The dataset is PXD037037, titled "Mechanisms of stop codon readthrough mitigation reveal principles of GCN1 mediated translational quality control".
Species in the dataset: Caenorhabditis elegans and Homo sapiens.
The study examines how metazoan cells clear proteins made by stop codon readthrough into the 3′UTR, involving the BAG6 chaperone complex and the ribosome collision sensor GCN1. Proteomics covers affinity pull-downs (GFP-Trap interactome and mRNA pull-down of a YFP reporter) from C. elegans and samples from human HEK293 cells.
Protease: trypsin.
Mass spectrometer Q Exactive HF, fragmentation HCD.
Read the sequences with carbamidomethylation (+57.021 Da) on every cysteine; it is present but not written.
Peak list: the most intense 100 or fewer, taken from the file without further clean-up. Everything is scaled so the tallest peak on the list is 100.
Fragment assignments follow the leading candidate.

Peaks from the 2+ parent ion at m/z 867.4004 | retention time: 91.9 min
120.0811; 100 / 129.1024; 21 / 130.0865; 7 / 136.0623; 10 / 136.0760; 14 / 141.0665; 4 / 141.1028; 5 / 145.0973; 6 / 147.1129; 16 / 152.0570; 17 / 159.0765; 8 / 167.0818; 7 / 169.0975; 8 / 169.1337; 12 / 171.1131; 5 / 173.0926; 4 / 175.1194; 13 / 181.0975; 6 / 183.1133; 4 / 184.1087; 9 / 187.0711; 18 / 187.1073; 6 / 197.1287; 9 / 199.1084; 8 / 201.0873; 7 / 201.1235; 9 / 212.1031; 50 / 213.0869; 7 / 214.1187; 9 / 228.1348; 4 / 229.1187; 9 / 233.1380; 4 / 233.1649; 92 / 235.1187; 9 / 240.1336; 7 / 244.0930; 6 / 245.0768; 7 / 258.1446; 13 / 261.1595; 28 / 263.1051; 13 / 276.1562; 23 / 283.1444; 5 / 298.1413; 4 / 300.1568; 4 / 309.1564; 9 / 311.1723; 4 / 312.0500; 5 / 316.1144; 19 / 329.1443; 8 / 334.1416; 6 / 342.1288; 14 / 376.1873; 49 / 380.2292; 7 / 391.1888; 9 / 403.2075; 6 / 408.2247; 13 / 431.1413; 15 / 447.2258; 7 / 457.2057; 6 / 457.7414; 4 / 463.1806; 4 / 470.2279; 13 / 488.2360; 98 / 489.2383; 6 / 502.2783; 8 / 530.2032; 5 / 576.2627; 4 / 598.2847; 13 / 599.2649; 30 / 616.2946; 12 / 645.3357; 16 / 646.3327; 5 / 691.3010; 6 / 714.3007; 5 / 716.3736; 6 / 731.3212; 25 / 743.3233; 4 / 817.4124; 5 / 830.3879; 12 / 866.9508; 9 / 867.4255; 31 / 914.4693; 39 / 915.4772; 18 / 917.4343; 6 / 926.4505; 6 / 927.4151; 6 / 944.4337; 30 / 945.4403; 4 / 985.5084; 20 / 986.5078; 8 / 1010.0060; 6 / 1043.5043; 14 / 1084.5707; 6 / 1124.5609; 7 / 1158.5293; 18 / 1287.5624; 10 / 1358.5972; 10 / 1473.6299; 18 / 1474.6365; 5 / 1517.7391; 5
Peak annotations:
147.1129,y1 +K
276.1562,y2 +E
391.1888,y3 +D
488.2360,y4 +P
616.2946,y5 +Q
731.3212,y6 +D
830.3879,y7 +V
944.4337,y8 +N
1043.5043,y9 +V
1158.5293,y10 +D
1287.5624,y11 +E
1358.5972,y12 +A
1473.6299,y13 +D
261.1595,b2 +FL
376.1873,b3 +D
447.2258,b4 +A
576.2627,b5 +E
691.3010,b6 +D
129.1024,y1-H2O
130.0865,y1-NH3
258.1446,y2-H2O
470.2279,y4-H2O
598.2847,y5-H2O
599.2649,y5-NH3
714.3007,y6-NH3
927.4151,y8-NH3
233.1649,a2
159.0765,int(DA-CO)
173.0926,int(AE-CO)
187.0711,int(DA)
201.0873,int(AE)
201.1235,int(LD-CO)
213.0869,int(PD)
214.1187,int(VN)
229.1187,int(LD)
244.0930,int(DQ)
245.0768,int(ED)
300.1568,int(LDA)
316.1144,int(DAE)
329.1443,int(DVN)
342.1288,int(PDE)
431.1413,int(DAED)
457.2057,int(NVDQ)
120.0811,Imm-F
489.2383,y4+i
945.4403,y8+i
1474.6365,y13+i
Top candidate: FLDAEDVNVDQPDEK
Estimated probability: 99%
Modifications: none; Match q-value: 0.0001; Organism: Caenorhabditis elegans; Measured neutral mass: 1732.786 Da